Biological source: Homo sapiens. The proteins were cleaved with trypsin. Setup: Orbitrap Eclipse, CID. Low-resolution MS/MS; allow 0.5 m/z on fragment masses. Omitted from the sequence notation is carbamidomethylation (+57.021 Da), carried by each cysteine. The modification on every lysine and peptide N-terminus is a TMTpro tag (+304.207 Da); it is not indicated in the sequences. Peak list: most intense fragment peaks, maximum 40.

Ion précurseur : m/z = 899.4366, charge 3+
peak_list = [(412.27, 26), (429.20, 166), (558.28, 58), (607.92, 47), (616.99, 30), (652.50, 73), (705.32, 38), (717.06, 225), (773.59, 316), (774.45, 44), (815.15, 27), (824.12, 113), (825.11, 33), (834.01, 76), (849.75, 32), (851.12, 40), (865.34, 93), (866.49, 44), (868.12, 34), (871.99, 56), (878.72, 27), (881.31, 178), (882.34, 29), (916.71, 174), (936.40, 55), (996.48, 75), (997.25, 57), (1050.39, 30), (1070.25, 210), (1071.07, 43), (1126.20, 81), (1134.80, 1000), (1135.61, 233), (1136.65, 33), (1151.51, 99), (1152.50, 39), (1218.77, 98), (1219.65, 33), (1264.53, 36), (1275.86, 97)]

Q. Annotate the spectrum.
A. y4-NH3 (412.27), y4 (429.20), y5 (558.28), b8^2+ (616.99), b9^2+ (652.50), y6 (705.32), b10^2+ (717.06), b11^2+ (773.59), b12^2+ (824.12), y7 (865.34), y7 isotope (866.49), b13-H2O^2+ (871.99), b13^2+ (881.31), b14^2+ (916.71), y8 (936.40), b15^2+ (996.48), y9 (1050.39), b16^2+ (1070.25), b17^2+ (1134.80), y10 (1151.51), y10 isotope (1152.50), b19^2+ (1218.77), y11 (1264.53), b20^2+ (1275.86)

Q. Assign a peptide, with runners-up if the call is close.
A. AYHEQLSVAEITNACFEPANQ (99%)

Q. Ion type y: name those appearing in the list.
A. y4, y5, y6, y7, y8, y9, y10 and y11.

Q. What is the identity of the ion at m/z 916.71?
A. It is b14^2+ at m/z 916.71: the first 14 residues (AYHEQLSVAEITNA), charge 2+.